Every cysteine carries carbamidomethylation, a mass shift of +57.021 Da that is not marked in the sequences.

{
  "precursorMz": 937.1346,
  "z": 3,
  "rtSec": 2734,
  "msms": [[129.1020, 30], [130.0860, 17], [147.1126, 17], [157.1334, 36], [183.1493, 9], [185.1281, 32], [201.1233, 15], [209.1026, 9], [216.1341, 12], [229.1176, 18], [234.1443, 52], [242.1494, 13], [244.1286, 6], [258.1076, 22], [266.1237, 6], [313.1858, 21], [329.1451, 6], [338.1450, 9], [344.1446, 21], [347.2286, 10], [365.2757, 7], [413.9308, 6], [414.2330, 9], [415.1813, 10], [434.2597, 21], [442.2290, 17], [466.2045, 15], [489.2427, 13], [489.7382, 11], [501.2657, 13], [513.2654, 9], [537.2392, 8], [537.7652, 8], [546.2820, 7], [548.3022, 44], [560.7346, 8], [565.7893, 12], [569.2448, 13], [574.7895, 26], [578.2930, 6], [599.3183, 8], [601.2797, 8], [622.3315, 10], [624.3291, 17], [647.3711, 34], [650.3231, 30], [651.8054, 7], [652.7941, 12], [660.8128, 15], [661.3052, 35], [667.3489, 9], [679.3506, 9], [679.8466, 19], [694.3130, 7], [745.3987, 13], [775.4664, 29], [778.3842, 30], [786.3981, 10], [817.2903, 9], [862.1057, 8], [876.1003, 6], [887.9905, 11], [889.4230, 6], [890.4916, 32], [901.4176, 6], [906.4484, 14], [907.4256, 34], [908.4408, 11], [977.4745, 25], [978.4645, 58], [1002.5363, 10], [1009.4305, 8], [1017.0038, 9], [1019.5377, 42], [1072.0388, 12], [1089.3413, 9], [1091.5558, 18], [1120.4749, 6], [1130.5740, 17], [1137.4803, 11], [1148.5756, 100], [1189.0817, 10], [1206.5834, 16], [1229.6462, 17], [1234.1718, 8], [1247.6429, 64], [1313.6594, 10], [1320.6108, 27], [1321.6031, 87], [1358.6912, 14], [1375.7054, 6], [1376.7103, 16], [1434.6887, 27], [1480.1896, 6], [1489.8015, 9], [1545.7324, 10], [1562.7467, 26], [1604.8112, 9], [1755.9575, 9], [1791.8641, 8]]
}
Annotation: y1-H2O = 129.1020, y1-NH3 = 130.0860, y1 = 147.1126, a2 = 157.1334, b2 = 185.1281, int SL = 201.1233, int AH = 209.1026, y2-H2O = 216.1341, int LD = 229.1176, y2 = 234.1443, int LQ = 242.1494, int DK = 244.1286, int QE = 258.1076, int HQ = 266.1237, b3 = 313.1858, int QEA = 329.1451, int EAH = 338.1450, int LDD = 344.1446, y3 = 347.2286, a4 = 414.2330, int ALDD = 415.1813, y4 = 434.2597, b4 = 442.2290, int QEAH = 466.2045, b9 2+ = 489.7382, y9-H2O 2+ = 501.2657, b5 = 513.2654, b10-NH3 2+ = 537.7652, b10 2+ = 546.2820, y5 = 548.3022, y10-H2O 2+ = 565.7893, y10 2+ = 574.7895, a6 = 622.3315, y11 2+ = 624.3291, y6 = 647.3711, b6 = 650.3231, b12-NH3 2+ = 652.7941, b12 2+ = 661.3052, y12-H2O 2+ = 679.3506, y12-NH3 2+ = 679.8466, y7 = 775.4664, b7 = 778.3842, b8-H2O = 889.4230, y8 = 890.4916, b8 = 907.4256, b9 = 978.4645, y9 = 1019.5377, b10 = 1091.5558, y10-H2O = 1130.5740, y10 = 1148.5756, b11 = 1206.5834, y11-H2O = 1229.6462, y11 = 1247.6429, b12 = 1321.6031, y12-NH3 = 1358.6912, y12 = 1375.7054, b13 = 1434.6887, b14-NH3 = 1545.7324, b14 = 1562.7467
Rank 1: ALQEAHQQ[Deamidated]ALDDLQVEEDKVNSLSK
Est. probability: 95%
Close rivals: none close
Modifications: deamidation on Q8
Formula: C118H193N33O46
Mass error: +1.5 ppm
Intensity explained: 77%
Residues whose order the peaks leave open: A1-L2

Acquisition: Organism(s): Homo sapiens. Sample conditions: clinical group: histologically normal; time: fetal; material: heart; extract: basic reversed-phase peptide fractionation; method: basic reversed-phase fractionation, LTQ Orbitrap Elite; fraction: 10. Digested with trypsin. Fragment ions were generated by HCD.